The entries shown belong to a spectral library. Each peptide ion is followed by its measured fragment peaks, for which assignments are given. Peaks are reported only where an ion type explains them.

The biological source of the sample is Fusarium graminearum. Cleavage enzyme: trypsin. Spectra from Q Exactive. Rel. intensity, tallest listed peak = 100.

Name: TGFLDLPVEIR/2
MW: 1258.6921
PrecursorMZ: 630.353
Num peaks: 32
120.081 100 F immonium
131.082 4 a2
159.077 10 b2
175.120 9 y1
177.103 3 int GF-CO
197.129 2 int PV
205.097 3 int GF
229.119 3 int LD
233.166 9 int FL-CO
261.160 3 int FL
288.136 2 b3-H2O
288.204 16 y2
306.145 29 b3
307.188 2 y5++
326.174 6 int DLP
376.188 8 int FLD
391.235 2 a4
417.246 3 y3
419.230 2 b4
433.210 2 int GFLD
439.256 2 int LDLP
516.247 2 b5-H2O
516.319 2 y4
534.257 5 b5
596.343 4 y5-NH3
613.369 62 y5
726.453 44 y6
824.456 2 y7-NH3
841.480 49 y7
954.565 25 y8
1101.635 2 y9
1158.650 2 y10
Chance of being right: 99%